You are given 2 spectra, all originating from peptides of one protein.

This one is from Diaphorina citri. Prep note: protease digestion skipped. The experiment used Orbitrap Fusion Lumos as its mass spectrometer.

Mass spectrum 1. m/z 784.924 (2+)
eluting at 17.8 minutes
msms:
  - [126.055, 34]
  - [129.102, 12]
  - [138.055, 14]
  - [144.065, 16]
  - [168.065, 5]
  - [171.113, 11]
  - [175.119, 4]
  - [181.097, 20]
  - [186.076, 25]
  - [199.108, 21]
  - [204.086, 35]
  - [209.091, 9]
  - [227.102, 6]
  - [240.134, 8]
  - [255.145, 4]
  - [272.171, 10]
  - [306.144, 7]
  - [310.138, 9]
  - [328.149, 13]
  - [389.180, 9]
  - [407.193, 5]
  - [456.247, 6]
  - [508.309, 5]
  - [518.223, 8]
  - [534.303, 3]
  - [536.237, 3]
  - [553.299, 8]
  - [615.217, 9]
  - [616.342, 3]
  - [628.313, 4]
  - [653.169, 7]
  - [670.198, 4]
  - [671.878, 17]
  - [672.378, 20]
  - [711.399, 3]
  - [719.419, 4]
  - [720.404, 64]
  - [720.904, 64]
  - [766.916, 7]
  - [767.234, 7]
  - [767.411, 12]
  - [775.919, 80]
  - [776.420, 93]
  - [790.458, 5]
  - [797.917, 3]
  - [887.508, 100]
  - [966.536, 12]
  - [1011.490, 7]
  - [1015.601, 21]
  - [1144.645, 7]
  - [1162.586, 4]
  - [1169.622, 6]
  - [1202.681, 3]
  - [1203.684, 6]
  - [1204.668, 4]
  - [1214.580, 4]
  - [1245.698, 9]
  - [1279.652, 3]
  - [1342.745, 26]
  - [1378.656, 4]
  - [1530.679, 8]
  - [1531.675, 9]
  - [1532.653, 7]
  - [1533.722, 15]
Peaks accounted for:
| m/z | ion |
|---|---|
| 175.119 | y1 |
| 272.171 | y2 |
| 534.303 | y4 |
| 719.419 | y6 |
| 790.458 | y7 |
| 887.508 | y8 |
| 1015.601 | y9 |
| 508.309 | y9++ |
| 1144.645 | y10 |
| 1245.698 | y11 |
| 1342.745 | y12 |
| 671.878 | y12++ |
| 720.404 | y13++ |
| 227.102 | b2 |
| 255.145 | y2-NH3 |
| 711.399 | y13-H2O++ |
| 209.091 | b2-H2O |
| 306.144 | b3-H2O |
| 407.193 | b4-H2O |
| 536.237 | b5-H2O |
| 199.108 | a2 |
| 775.919 | prec-H2O++ |
| 776.420 | prec-NH3++ |
| 310.138 | internal PTE-H2O |
| 328.149 | internal PTE |
| 456.247 | internal PTEK |
| 553.299 | internal PPTEK |
| 616.342 | internal PAGKYV |
| 672.378 | y12++ 13C |
| 720.904 | y13++ 13C |
Interpretation: EPPTEKPAGKYVPR (confident)

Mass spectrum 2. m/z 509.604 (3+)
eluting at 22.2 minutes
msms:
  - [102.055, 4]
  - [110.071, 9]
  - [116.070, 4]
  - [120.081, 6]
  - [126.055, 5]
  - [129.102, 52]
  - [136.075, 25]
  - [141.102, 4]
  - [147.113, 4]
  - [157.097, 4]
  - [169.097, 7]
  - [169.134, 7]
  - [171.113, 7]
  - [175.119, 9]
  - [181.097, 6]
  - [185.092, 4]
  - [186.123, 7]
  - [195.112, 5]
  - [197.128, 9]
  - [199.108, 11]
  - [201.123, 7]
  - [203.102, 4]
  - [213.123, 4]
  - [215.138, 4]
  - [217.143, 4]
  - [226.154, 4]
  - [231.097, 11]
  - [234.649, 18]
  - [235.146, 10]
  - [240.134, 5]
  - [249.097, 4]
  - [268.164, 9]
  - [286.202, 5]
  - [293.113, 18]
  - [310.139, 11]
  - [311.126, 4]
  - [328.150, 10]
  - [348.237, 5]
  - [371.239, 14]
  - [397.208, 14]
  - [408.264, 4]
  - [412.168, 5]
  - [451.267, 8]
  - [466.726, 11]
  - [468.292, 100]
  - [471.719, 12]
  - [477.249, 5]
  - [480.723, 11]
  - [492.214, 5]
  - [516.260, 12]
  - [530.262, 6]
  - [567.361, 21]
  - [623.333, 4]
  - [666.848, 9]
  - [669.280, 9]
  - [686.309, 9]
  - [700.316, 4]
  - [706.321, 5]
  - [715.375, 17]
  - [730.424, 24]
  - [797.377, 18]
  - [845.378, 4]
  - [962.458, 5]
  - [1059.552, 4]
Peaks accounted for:
| m/z | ion |
|---|---|
| 175.119 | y1 |
| 371.239 | y3 |
| 186.123 | y3++ |
| 468.292 | y4 |
| 234.649 | y4++ |
| 567.361 | y5 |
| 730.424 | y6 |
| 623.333 | y12++ |
| 666.848 | y13++ |
| 715.375 | y14++ |
| 477.249 | y14+++ |
| 195.112 | b2 |
| 669.280 | b8 |
| 797.377 | b9 |
| 480.723 | b10++ |
| 530.262 | b11++ |
| 451.267 | y4-NH3 |
| 471.719 | b10-H2O++ |
| 157.097 | internal PS-CO |
| 169.134 | internal VP-CO |
| 185.092 | internal PS |
| 197.128 | internal VP |
| 102.055 | imm. E |
| 136.075 | imm. Y |
Interpretation: PPSGESGGKYVPPVR (confident)

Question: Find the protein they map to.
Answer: Eukaryotic translation initiation factor 3 subunit A (LOC103510513, A0A1S3D369).

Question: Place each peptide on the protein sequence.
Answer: EPPTEKPAGKYVPR (555-568), PPSGESGGKYVPPVR (606-620).

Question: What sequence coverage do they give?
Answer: Of the 930 residues in the protein, the peptides cover 29, or 3%.